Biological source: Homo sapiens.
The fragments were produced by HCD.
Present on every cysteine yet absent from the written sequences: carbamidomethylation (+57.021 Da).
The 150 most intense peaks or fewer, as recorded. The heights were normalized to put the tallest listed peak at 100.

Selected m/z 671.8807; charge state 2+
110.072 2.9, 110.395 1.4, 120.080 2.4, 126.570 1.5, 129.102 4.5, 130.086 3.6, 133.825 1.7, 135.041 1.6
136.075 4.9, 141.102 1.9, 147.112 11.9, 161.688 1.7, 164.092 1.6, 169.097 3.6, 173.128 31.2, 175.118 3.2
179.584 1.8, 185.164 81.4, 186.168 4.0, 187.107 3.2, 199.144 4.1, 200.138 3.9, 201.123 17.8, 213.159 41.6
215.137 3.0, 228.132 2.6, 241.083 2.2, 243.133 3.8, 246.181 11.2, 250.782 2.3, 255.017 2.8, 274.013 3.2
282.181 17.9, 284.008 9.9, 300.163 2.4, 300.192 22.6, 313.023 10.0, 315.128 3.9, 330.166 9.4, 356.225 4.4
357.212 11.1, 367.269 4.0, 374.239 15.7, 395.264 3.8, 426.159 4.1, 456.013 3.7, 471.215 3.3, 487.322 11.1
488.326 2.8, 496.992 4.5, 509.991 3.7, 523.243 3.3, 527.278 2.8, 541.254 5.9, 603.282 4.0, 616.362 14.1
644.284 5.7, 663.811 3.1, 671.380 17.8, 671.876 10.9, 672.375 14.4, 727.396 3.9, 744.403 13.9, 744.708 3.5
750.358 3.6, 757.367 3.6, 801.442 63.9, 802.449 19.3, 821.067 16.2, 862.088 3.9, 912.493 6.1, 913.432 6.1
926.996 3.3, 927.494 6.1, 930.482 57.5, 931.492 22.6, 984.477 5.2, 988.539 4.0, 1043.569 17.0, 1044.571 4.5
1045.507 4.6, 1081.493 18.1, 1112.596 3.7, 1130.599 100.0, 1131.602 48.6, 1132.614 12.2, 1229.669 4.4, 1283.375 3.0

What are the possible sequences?
IVSLEGQEIQVK
Confidence: near certain

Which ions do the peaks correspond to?
129.102 (y1-H2O); 130.086 (y1-NH3); 147.112 (y1); 169.097 (internal VS-H2O); 173.128 (internal SL-CO); 185.164 (a2); 186.168 (a2 13C); 187.107 (internal VS); 200.138 (internal QV-CO); 201.123 (internal SL); 213.159 (b2); 215.137 (internal LE-CO); 228.132 (internal QV); 243.133 (internal LE); 246.181 (y2); 282.181 (b3-H2O); 300.192 (b3); 315.128 (internal EGQ); 330.166 (internal SLE); 356.225 (y3-H2O); 357.212 (y3-NH3); 374.239 (y3); 395.264 (b4-H2O); 487.322 (y4); 488.326 (y4 13C); 616.362 (y5); 671.876 (precursor(2+)); 672.375 (precursor(2+) 13C); 727.396 (b7); 801.442 (y7); 802.449 (y7 13C); 930.482 (y8); 931.492 (y8 13C); 1043.569 (y9); 1044.571 (y9 13C); 1112.596 (y10-H2O); 1130.599 (y10); 1131.602 (y10 13C); 1132.614 (y10 13C2); 1229.669 (y11)

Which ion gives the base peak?
The peak at m/z 1130.599 is assigned to y10, which represents the last 10 residues (SLEGQEIQVK), charge 1+.

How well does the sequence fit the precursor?
Calculated m/z 671.8825 implies an error of -2.6 ppm.

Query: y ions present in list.
y1, y2, y3, y4, y5, y7, y8, y9, y10 and y11.